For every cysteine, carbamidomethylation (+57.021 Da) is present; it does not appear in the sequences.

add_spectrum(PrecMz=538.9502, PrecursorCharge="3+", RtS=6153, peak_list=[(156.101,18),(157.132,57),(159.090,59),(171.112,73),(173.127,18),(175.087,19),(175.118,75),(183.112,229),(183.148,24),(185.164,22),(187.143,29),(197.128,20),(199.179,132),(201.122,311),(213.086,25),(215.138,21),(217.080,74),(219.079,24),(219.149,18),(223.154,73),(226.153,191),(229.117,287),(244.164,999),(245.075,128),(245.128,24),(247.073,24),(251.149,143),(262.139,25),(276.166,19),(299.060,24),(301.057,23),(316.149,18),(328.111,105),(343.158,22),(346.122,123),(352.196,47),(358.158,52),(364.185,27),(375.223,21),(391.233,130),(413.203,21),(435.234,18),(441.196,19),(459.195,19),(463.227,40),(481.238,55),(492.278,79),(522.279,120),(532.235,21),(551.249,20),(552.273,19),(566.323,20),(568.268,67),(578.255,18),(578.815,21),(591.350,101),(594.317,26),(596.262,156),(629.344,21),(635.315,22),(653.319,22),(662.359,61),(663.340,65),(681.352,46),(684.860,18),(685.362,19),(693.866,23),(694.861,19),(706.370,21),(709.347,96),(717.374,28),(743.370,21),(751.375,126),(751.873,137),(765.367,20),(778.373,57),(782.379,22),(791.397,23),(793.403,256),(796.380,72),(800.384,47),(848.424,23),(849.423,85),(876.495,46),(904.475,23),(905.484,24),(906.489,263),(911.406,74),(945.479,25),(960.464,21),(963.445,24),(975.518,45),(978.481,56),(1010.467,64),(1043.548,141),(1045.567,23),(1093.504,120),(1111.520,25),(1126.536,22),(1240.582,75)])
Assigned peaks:
internal-TL-CO: 187.143
internal-TL-H2O: 197.128
a2: 201.122
internal-TL: 215.138
internal-DE-CO: 217.080
internal-LH-CO: 223.154
y2-H2O: 226.153
b2: 229.117
y2: 244.164
internal-DE: 245.075
internal-FP: 245.128
internal-LH: 251.149
internal-LSD: 316.149
internal-DET-H2O: 328.111
internal-DET: 346.122
internal-TLH: 352.196
b3: 358.158
y3: 391.233
b4-H2O: 441.196
internal-ETLH: 481.238
y4: 492.278
y9++: 522.279
y10++: 578.815
y5: 591.350
y11++: 629.344
a6: 681.352
y12-H2O++: 684.860
y12-H2O++ 13C: 685.362
y12++: 693.866
y6: 706.370
b6: 709.347
y13++: 751.375
y13++ 13C: 751.873
y7: 793.403
y8: 906.489
y9: 1043.548
Proposed sequence: LDETLHLSDVTFPK (99%)
Formula: C73H115N17O24
Share of listed intensity explained: 62%
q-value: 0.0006
Order taken from the database: P13-K14

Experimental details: The sample was digested using trypsin. Instrument of acquisition: Q Exactive.